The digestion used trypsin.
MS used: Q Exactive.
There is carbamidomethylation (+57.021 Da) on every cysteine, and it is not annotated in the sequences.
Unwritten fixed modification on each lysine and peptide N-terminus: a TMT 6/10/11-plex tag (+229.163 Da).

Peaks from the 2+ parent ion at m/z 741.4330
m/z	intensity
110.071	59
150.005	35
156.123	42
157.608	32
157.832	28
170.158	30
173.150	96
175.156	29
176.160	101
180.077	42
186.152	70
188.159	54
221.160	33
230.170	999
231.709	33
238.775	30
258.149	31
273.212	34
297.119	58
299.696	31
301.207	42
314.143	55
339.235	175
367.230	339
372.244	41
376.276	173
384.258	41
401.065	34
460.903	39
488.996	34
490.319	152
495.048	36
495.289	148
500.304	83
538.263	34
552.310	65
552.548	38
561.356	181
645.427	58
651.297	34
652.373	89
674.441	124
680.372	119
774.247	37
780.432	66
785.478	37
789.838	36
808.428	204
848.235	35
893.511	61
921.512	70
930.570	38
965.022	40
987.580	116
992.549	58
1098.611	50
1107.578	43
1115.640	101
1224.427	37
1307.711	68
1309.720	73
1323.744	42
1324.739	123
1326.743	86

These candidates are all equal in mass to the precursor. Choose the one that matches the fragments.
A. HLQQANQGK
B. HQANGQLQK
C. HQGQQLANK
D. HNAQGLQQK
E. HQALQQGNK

Answer: C

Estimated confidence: almost certain
Explained peaks: cleaved tag = 230.170; b1+ = 367.230; b5+ = 808.428; y3+ = 561.356; a1+ = 339.235; y1+ = 376.276; y2+ = 490.319; b2+ = 495.289; y4+ = 674.441; b4+ = 680.372; y7+ = 987.580; y8+ = 1115.640; a4+ = 652.373; b6+ = 921.512; a5+ = 780.432; b3+ = 552.310; a6+ = 893.511; H immonium = 110.071; b7+ = 992.549; y8-NH3+ = 1098.611; y5-NH3+ = 785.478